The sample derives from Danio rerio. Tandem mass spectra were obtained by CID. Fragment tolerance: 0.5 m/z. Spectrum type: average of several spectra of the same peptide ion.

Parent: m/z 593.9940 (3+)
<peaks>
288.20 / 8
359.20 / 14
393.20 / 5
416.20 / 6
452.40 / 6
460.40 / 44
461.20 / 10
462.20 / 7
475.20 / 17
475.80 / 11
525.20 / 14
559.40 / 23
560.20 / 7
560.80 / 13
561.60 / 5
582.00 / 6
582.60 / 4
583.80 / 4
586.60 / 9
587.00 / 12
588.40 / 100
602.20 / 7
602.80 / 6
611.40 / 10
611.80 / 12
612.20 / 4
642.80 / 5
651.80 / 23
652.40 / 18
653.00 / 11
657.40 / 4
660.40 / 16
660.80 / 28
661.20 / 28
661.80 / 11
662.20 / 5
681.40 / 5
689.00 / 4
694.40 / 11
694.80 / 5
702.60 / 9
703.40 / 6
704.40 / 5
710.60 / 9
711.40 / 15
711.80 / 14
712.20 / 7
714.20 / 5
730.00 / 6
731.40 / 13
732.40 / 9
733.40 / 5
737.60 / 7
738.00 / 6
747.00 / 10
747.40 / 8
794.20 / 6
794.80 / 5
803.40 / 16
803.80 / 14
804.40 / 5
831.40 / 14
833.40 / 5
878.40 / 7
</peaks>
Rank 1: KYTPLEVAM(ox)ATVTALR (prob. 99%)
Chemical formula: C79H134N20O24S; Calculated monoisotopic mass: 1778.9601 Da; Explained intensity: 57%; Cleavages seen: 10 of 15; Protein match: Fructose-bisphosphate aldolase B (aldob, Q8JH71); Organism: Danio rerio; Order not fixed by the main ion series: K1-T3, P4-V7
Explained peaks:
m/z 288.20: y2
m/z 359.20: y3
m/z 393.20: b3
m/z 416.20: b7++
m/z 460.40: y4
m/z 461.20: y4 M+1
m/z 475.20: y9++
m/z 525.20: b9++ or y10++
m/z 559.40: y5
m/z 560.80: b10++
m/z 588.40: precursor-H2O+++
m/z 611.80: b11++
m/z 651.80: b12-H2O++
m/z 660.40: y6
m/z 660.80: b12++
m/z 694.40: y13++
m/z 702.60: b13-H2O++
m/z 711.40: b13++
m/z 731.40: y7
m/z 747.00: b14++
m/z 803.40: b15++
m/z 831.40: b7
m/z 878.40: y8